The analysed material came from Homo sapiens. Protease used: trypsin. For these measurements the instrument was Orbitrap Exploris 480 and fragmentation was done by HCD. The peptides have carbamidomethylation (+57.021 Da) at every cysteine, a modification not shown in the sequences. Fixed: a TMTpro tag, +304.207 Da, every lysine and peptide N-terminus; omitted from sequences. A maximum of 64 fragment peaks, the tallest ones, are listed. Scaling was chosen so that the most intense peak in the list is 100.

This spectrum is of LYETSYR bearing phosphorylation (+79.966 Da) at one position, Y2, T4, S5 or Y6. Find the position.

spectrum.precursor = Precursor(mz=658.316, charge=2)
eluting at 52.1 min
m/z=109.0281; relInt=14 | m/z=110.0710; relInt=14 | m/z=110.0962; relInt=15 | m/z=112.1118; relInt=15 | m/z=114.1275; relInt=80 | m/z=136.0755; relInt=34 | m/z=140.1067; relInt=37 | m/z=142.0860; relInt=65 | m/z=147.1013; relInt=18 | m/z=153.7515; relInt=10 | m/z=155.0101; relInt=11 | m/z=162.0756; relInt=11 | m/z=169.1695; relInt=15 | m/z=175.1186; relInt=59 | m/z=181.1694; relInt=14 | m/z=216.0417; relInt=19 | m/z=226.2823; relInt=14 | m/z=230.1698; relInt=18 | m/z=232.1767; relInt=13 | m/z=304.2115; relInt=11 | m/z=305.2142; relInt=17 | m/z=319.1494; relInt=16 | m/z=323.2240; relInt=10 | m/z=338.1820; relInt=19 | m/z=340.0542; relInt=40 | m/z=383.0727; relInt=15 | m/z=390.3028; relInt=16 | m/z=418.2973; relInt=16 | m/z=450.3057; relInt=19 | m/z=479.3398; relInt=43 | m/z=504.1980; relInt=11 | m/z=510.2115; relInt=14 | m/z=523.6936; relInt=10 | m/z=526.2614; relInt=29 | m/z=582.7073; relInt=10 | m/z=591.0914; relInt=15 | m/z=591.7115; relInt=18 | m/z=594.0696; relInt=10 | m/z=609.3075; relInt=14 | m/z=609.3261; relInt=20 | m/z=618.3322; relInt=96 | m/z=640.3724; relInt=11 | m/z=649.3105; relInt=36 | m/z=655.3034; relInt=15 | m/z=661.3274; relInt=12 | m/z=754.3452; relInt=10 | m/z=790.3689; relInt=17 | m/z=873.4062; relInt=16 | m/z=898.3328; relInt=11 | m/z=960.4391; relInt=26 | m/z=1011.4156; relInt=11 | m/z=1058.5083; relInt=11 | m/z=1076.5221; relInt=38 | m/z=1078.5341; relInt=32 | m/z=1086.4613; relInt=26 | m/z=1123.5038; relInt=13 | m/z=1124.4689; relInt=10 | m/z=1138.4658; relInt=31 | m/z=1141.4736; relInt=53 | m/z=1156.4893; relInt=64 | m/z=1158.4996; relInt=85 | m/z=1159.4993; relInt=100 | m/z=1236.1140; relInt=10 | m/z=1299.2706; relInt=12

Take y(4)+ at 526.2614, y(5)+ at 655.3034 and b(3)+ at 790.3689: this evidence fits Y2 and not T4. y(4)+ at 526.2614, y(5)+ at 655.3034 and b(3)+ at 790.3689 can be matched with the modification on Y2, but not with it on S5. Ion(s) y(2)+ at 338.1820, y(4)+ at 526.2614 and b(3)+ at 790.3689: match for Y2, no match for Y6. The site turns out to be Y2: LY[+79.9663]ETSYR.

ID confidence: 99%
Assignments:
- 175.1186: y(1)+
- 338.1820: y(2)+
- 526.2614: y(4)+
- 655.3034: y(5)+
- 898.3328: y(6)+
- 418.2973: b(1)+
- 661.3274: b(2)+
- 790.3689: b(3)+
- 319.1494: y(5)-H2O++
- 873.4062: b(4)-H2O+
- 960.4391: b(5)-H2O+
- 1123.5038: b(6)-H2O+
- 390.3028: a(1)+
- 609.3261: precursor-H3PO4++
- 649.3105: precursor-H2O++
- 136.0755: immonium Y
- 216.0417: immonium Y(ph)
- 305.2142: whole tag